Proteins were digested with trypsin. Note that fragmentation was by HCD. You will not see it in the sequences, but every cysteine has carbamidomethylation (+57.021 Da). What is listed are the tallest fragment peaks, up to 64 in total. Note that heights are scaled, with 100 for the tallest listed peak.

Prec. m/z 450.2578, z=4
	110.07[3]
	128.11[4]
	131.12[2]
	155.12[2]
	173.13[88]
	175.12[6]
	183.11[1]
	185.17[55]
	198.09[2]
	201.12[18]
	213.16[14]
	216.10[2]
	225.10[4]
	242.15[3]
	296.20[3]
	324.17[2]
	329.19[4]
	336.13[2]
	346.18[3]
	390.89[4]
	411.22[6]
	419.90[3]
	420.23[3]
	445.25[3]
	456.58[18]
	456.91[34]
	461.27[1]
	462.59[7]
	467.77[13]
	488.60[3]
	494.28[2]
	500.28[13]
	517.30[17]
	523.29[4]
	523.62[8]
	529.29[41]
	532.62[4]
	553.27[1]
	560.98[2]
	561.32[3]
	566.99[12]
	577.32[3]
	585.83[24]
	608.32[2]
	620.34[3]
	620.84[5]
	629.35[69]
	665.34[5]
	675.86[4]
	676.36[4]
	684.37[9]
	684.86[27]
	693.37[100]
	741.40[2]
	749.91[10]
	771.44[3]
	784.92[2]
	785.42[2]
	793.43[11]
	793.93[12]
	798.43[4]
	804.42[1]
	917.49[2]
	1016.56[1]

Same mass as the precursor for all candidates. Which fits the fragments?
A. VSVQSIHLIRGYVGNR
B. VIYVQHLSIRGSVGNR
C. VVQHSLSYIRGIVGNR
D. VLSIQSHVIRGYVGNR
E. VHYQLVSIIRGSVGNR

Select D (VLSIQSHVIRGYVGNR).

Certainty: very high
Fragment assignments:
* 175.12 = y1
* 346.18 = y3
* 445.25 = y4
* 665.34 = y6
* 411.22 = y7++
* 467.77 = y8++
* 517.30 = y9++
* 585.83 = y10++
* 390.89 = y10+++
* 629.35 = y11++
* 419.90 = y11+++
* 693.37 = y12++
* 462.59 = y12+++
* 749.91 = y13++
* 500.28 = y13+++
* 793.43 = y14++
* 529.29 = y14+++
* 566.99 = y15+++
* 213.16 = b2
* 804.42 = y7-NH3
* 917.49 = y8-NH3
* 1016.56 = y9-NH3
* 577.32 = y10-NH3++
* 620.34 = y11-H2O++
* 620.84 = y11-NH3++
* 684.37 = y12-H2O++
* 684.86 = y12-NH3++
* 741.40 = y13-NH3++
* 784.92 = y14-NH3++
* 185.17 = a2
* 173.13 = int(LS-CO)
* 183.11 = int(LS-H2O)
* 198.09 = int(QS-H2O)
* 201.12 = int(LS)
* 216.10 = int(QS)
* 225.10 = int(SH)
* 242.15 = int(IQ)
* 324.17 = int(SHV)
* 329.19 = int(SIQ)
* 110.07 = immonium H
* 420.23 = y11+++ 13C
* 785.42 = y14-NH3++ 13C
* 793.93 = y14++ 13C